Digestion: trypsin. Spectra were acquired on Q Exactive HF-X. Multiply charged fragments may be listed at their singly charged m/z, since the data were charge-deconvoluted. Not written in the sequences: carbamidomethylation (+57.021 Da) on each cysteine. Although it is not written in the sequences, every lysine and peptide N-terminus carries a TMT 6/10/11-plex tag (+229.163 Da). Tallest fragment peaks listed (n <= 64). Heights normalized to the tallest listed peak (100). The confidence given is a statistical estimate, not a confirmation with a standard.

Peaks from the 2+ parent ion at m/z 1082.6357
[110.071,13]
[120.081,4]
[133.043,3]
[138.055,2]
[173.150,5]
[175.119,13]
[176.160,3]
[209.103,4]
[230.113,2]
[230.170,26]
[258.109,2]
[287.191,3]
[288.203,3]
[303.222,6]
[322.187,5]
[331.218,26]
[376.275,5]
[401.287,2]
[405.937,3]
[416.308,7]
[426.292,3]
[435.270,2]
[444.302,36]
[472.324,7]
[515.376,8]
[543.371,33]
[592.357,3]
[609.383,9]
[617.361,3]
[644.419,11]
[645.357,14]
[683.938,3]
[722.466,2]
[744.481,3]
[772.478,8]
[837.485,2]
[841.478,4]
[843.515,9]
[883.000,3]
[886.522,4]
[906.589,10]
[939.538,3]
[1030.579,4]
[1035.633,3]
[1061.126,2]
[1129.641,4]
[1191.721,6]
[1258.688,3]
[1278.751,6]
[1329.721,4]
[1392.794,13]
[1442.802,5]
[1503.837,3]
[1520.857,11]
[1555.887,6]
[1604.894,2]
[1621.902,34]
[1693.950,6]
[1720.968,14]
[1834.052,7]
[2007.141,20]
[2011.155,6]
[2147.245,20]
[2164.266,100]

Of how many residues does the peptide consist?
Its length is 18 residues.

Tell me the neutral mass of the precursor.
2163.257 Da = 2 × (m/z − 1.00728).

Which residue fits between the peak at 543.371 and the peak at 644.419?
The gap comes to 101.048. The residue that fits is threonine (T), residue mass 101.048.

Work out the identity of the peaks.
{"imm H": 110.071, "y1": 175.119, "int HA": 209.103, "int TQ": 230.113, "tag ion": 230.170, "y2": 288.203, "a1": 303.222, "int IHA": 322.187, "b1": 331.218, "y3": 401.287, "a2": 416.308, "b2-H2O": 426.292, "int ALIH": 435.270, "b2": 444.302, "y4": 472.324, "a3": 515.376, "b3": 543.371, "y5-NH3": 592.357, "y5": 609.383, "b4": 644.419, "y6": 722.466, "a5": 744.481, "b5": 772.478, "b6": 886.522, "y8": 906.589, "b8": 1030.579, "y9": 1035.633, "b9": 1129.641, "y11": 1191.721, "b10": 1258.688, "y12": 1278.751, "b11": 1329.721, "y13": 1392.794, "b12": 1442.802, "y14-NH3": 1503.837, "y14": 1520.857, "b13": 1555.887, "y15": 1621.902, "y16": 1720.968, "y17": 1834.052, "prec": 2164.266}

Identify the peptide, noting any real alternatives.
TLVTQNSGVEALIHAILR
Posterior probability: 0.99
Alternative assignments: -